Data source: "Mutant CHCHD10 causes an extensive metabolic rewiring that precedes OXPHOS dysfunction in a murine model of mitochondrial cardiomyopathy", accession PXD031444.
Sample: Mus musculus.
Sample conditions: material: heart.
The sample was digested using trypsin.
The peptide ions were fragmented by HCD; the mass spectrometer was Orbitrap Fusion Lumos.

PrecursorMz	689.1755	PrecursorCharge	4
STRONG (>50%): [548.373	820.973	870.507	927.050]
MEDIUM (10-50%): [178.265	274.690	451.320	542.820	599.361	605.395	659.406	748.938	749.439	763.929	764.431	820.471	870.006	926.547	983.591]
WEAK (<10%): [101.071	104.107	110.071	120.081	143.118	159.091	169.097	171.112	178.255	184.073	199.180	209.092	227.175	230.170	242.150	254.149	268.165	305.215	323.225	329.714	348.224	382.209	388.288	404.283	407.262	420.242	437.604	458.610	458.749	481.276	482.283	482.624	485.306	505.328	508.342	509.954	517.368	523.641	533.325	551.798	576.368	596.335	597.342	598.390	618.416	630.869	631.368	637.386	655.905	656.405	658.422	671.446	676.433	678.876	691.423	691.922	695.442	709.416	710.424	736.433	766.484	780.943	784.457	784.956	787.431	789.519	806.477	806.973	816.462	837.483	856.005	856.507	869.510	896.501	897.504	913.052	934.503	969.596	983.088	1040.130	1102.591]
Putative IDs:
1. [+304.2071]-DIPLLDRDNIGLVLLLQPK[+304.2071] (confidence 0.99)
PTMs: a TMTpro tag on the N-terminus and a TMTpro tag on K19; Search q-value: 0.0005; Protein: Protein angel homolog 2 (Angel2, Q8K1C0); Protein positions: 277-295; Taxon: Mus musculus; Neutral mass: 2752.673 Da; Order not fixed by the main ion series: P3-N9, I10-G11
Fragment ions:
m/z 101.071: Imm-Q
m/z 274.690: y2 2+
m/z 305.215: tag ion
m/z 420.242: b1
m/z 451.320: y1
m/z 505.328: a2
m/z 508.342: y6 2+
m/z 533.325: b2
m/z 548.373: y2
m/z 658.422: y3-H2O
m/z 659.406: y3-NH3
m/z 676.433: y3
m/z 678.876: b9 2+
m/z 763.929: b11 2+
m/z 764.431: b11 2+ 13C
m/z 789.519: y4
m/z 820.471: b12 2+
m/z 820.973: b12 2+ 13C
m/z 870.006: b13 2+
m/z 870.507: b13 2+ 13C
m/z 926.547: b14 2+
m/z 983.088: b15 2+
Apparently also in the isolation window: [+304.2071]-TFFSFPAVVAPFK[+304.2071] (3+), giving y2 598.390, y3 695.442, y4 766.484, b4 787.431, b5 934.503, b7 1102.591